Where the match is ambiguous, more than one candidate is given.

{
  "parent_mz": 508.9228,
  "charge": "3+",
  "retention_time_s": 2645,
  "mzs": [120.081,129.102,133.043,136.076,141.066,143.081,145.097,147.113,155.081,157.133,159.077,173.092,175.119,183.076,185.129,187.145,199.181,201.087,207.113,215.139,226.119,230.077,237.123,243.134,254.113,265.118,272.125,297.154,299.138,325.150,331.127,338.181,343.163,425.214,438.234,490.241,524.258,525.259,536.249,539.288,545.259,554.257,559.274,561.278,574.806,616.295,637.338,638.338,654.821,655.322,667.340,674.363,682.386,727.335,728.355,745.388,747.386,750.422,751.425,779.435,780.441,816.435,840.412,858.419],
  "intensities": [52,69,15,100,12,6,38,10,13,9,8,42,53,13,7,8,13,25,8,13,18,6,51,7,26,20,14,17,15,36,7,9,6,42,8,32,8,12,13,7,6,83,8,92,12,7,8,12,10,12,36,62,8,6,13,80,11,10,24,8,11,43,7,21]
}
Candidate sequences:
#1 ADTKEAELLESYR 0.98
Chemical formula: C65H105N17O25
Error: -0.1 ppm
Intensity explained: 26%
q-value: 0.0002
Species: Dicentrarchus labrax
Peak labels: y1 (175.119), y2 (338.181), y3 (425.214), y4 (554.257), y5 (667.340), b5 (545.259), b6 (616.295), b8 (858.419), y4-H2O (536.249), b8-H2O (840.412), a2 (159.077), immonium Y (136.076)
Probably co-isolated: EAAALAWER, charge 2, m/z 508.76; its peaks: b2 (201.087), b3 (272.125), b4 (343.163), y3 (490.241), y4 (561.278), y5 (674.363), y7 (816.435)

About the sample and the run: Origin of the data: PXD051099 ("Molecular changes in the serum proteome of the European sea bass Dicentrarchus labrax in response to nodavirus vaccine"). The origin of the sample is Dicentrarchus labrax. The sample: material: blood serum. Proteolysis: trypsin. Instrument used: Orbitrap Exploris 480.